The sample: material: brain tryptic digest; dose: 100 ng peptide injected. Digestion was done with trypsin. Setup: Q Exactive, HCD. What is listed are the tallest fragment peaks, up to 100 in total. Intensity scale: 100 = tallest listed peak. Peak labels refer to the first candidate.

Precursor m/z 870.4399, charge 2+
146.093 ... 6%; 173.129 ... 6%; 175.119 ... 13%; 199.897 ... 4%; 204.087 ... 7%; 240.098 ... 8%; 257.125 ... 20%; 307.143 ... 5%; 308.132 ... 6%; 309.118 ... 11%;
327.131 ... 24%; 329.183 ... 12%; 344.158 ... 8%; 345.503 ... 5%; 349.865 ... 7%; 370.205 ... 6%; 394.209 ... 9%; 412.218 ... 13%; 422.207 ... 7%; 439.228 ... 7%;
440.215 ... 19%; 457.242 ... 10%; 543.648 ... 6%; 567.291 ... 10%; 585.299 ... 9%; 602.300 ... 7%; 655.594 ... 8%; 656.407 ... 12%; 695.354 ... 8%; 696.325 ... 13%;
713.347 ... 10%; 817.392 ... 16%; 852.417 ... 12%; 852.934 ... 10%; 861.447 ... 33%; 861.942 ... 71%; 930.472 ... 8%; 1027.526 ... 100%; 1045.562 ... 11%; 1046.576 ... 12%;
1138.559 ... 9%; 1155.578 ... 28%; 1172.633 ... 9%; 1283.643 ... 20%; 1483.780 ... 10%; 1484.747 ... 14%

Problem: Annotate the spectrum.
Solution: 175.119 (y1 +R); 602.300 (y5); 817.392 (y7 +SQ); 930.472 (y8 +L); 1027.526 (y9 +P); 1155.578 (y10 +Q); 1283.643 (y11 +Q); 1483.780 (y13 +SL); 257.125 (b2 +QQ); 344.158 (b3 +S); 457.242 (b4 +L); 585.299 (b5 +Q); 713.347 (b6 +Q); 1138.559 (y10-17); 240.098 (b2-17); 327.131 (b3-17); 439.228 (b4-18); 440.215 (b4-17); 567.291 (b5-18); 695.354 (b6-18); 696.325 (b6-17); 861.447 (precursor-18^2+); 861.942 (precursor-17^2+); 329.183 (internal-QSL); 370.205 (internal-LQQ)

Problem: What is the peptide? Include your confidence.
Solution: QQSLQQPLSQNQQGR
ID confidence: 99%

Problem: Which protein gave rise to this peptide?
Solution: Isoform 4 of Synaptotagmin-7 (Syt7, Q9R0N7-4), residues 105 to 119; it is shared, with other genes numbering 3.

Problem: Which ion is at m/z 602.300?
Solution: mz=602.300; ion=y5; description=the last 5 residues (NQQGR), charge 1+

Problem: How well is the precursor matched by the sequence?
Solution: Compared with the calculated m/z (870.4428), the error amounts to -3.3 ppm.